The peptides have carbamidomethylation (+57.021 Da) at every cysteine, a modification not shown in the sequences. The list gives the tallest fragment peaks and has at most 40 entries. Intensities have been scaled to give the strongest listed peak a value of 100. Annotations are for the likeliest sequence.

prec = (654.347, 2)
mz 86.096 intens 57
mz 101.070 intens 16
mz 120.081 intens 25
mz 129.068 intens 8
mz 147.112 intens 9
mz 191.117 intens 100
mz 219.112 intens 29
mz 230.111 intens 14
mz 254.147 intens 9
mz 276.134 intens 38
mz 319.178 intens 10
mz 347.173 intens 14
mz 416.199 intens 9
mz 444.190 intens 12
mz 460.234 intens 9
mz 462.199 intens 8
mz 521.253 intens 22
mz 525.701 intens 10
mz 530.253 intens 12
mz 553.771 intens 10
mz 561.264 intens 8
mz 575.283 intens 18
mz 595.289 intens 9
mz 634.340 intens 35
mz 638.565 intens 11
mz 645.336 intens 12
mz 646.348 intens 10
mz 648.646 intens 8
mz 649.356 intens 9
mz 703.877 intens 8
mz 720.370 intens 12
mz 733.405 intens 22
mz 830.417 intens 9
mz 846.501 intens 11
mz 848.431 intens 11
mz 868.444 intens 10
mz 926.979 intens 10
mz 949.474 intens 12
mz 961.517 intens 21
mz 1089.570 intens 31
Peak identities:
y1: 147.112
y5: 521.253
y6: 634.340
y7: 733.405
y8: 846.501
y9: 961.517
y11: 1089.570
b2: 219.112
b3: 276.134
b4: 347.173
b5: 462.199
b6: 575.283
b5-H2O: 444.190
a2: 191.117
a4: 319.178
parent-H2O++: 645.336
imm. L/I: 86.096
imm. F: 120.081
Possible sequences:
#1 AFGADLVLTDSAK 99%
Modifications: none | Elemental formula: C58H94N14O20 | Matched intensity: 68% | From protein: Cysteine synthase (L484_020384, W9RQQ6) | Location: 187-199 | Residues the ladder does not order: A1-F2, T9-A12

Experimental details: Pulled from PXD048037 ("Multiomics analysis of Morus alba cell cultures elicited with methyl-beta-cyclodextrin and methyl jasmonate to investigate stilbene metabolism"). Sampled organism(s): Morus alba. Cleaved with trypsin. The spectra come from 6550 iFunnel Q-TOF LC/MS, and fragmentation was by CID.